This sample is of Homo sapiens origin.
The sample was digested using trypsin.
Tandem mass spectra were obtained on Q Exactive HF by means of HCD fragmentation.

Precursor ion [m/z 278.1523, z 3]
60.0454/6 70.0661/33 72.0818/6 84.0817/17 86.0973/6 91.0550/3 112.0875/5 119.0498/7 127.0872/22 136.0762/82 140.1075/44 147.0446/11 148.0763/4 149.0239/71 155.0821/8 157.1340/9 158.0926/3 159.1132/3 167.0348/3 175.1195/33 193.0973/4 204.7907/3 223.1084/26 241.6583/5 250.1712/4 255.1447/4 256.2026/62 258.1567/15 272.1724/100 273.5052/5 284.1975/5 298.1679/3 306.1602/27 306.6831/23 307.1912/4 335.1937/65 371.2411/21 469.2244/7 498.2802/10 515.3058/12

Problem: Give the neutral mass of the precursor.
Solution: With 1.00728 as the proton mass, (m/z − 1.00728) × 3 = 831.435 Da.

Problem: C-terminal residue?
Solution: R, that is, arginine.

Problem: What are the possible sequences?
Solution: {"YGPPSRR": 0.98}

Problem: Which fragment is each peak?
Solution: imm S (60.0454); imm P (70.0661); imm R-NH3 (112.0875); imm Y (136.0762); y1-NH3 (158.0926); y1 (175.1195); a2 (193.0973); y5^3 (204.7907); y4^2 (258.1567); y5-NH3^2 (298.1679); y5^2 (306.6831); y6^2 (335.1937); y4-NH3 (498.2802); y4 (515.3058)